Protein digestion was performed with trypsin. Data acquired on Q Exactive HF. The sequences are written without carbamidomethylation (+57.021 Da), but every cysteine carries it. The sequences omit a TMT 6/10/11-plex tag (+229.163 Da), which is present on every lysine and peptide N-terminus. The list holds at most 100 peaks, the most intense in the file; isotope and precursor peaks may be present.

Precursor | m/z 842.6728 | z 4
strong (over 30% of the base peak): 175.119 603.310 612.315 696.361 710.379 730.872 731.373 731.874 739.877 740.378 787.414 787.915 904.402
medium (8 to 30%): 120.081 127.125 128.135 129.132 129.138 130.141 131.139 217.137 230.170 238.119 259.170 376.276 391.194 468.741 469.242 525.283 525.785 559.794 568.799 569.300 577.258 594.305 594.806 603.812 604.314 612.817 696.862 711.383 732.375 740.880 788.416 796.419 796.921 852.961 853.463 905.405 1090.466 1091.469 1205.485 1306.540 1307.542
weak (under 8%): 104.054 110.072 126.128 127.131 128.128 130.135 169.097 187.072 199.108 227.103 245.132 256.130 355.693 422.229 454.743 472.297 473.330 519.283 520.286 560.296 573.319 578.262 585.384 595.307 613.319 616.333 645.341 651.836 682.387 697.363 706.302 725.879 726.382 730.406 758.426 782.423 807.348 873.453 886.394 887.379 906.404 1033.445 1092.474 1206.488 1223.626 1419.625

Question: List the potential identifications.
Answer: AQGSHPELSSPASILIMLTDGEPTEGETDR
Match probability: 99%

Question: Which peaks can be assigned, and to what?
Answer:
Imm-M 104.054
Imm-H 110.072
reporter 126.128
reporter 127.125
reporter 127.131
reporter 128.128
reporter 128.135
reporter 129.132
reporter 129.138
reporter 130.135
reporter 130.141
reporter 131.139
int PA 169.097
y1 175.119
int GE 187.072
int PT 199.108
int IM-CO 217.137
int PE 227.103
cleaved tag 230.170
int SPA-H2O 238.119
int IM 245.132
int SPA 256.130
b5 2+ 355.693
y3 391.194
b7 2+ 468.741
b7 2+ iso1 469.242
b8 2+ 525.283
b8 2+ iso1 525.785
b9-H2O 2+ 559.794
b9-H2O 2+ iso1 560.296
b9 2+ 568.799
b9 2+ iso1 569.300
b4 573.319
y5 577.258
y5 iso1 578.262
b10-H2O 2+ 603.310
b10-H2O 2+ iso1 603.812
b10-H2O 2+ iso2 604.314
b10 2+ 612.315
b10 2+ iso1 612.817
b10 2+ iso2 613.319
b11-H2O 2+ 651.836
a5 682.387
b12 2+ 696.361
b12 2+ iso1 696.862
b12 2+ iso2 697.363
y6 706.302
b5 710.379
b5 iso1 711.383
b13-H2O 2+ 730.872
b13-H2O 2+ iso1 731.373
b13-H2O 2+ iso2 731.874
b13-H2O 2+ iso3 732.375
b13 2+ 739.877
b13 2+ iso1 740.378
b13 2+ iso2 740.880
b14-H2O 2+ 787.414
b14-H2O 2+ iso1 787.915
b14-H2O 2+ iso2 788.416
b14 2+ 796.419
b14 2+ iso1 796.921
y7 807.348
b15 2+ 852.961
b15 2+ iso1 853.463
y8-H2O 886.394
y8-NH3 887.379
y8 904.402
y8 iso1 905.405
y8 iso2 906.404
y9 1033.445
y10 1090.466
y10 iso1 1091.469
y10 iso2 1092.474
y11 1205.485
y11 iso1 1206.488
b10 1223.626
y12 1306.540
y12 iso1 1307.542
y13 1419.625

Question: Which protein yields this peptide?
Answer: Inter-alpha-trypsin inhibitor heavy chain H1 (Itih1, Q61702), residues 381 to 410.

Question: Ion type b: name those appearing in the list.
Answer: b4, b5, b7, b8, b9, b10, b12, b13, b14 and b15.